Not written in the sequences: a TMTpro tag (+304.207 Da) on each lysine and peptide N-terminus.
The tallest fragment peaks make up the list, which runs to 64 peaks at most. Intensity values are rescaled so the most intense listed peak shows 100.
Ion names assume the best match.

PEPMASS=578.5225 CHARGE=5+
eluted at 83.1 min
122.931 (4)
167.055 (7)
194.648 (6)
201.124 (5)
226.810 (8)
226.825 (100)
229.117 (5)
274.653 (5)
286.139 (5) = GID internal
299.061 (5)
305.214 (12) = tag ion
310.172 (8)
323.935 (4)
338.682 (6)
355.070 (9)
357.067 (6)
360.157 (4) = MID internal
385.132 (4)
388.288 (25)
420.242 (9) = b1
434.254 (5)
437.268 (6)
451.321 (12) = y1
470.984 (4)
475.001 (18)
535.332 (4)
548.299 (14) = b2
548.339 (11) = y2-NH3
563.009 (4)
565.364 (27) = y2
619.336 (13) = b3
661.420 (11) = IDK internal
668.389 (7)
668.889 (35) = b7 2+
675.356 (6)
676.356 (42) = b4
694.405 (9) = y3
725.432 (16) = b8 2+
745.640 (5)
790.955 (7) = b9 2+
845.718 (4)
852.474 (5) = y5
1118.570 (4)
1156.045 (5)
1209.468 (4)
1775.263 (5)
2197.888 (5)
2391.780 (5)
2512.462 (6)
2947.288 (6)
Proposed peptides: {"DQAGIDKIMIDLDGTENK": 0.99}
Modifications: only the fixed ones | Chemical formula: C106[13C]21H213N25[15N]6O41S | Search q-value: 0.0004 | Precursor neutral mass: 2887.576 Da | Order taken from the database: I5-K7, I10-D13, G14-T15

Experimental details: The enzyme used for digestion was trypsin. Note that the instrument was Orbitrap Fusion Lumos.